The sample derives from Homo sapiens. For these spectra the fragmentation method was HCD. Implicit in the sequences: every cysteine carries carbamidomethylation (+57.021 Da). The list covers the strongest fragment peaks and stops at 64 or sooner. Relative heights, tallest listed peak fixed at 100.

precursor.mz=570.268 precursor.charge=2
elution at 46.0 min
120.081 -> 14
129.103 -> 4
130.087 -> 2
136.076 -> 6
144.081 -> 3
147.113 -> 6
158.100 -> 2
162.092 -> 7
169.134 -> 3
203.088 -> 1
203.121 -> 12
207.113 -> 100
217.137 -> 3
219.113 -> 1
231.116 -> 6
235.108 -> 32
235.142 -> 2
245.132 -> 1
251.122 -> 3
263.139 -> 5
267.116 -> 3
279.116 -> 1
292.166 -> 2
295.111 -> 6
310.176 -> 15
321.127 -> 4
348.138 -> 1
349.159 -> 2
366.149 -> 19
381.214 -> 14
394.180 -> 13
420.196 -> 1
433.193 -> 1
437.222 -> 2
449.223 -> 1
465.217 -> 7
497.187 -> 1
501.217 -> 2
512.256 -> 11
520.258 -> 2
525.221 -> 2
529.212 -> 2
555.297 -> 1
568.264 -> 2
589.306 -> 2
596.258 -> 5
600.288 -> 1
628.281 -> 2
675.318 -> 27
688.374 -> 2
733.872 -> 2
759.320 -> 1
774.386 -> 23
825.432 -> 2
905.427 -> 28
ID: SFMVYMAYK 0.99
Monoisotopic mass: 1138.5191 Da
Share of listed intensity explained: 87%
Species: Homo sapiens
Residues whose order the peaks leave open: S1-F2
Peak annotations: 147.113 y1, 310.176 y2, 381.214 y3, 512.256 y4, 675.318 y5, 774.386 y6, 905.427 y7, 235.108 b2, 366.149 b3, 465.217 b4, 628.281 b5, 759.320 b6, 129.103 y1-H2O, 130.087 y1-NH3, 292.166 y2-H2O, 348.138 b3-H2O, 207.113 a2, 437.222 a4, 600.288 a5, 203.121 internal-MV-CO, 231.116 internal-MV, 251.122 internal-FM-CO, 263.139 internal-VY, 267.116 internal-YM-CO, 279.116 internal-FM, 295.111 internal-YM, 394.180 internal-MVY, 525.221 internal-MVYM, 529.212 internal-YMAY, 120.081 F immonium, 136.076 Y immonium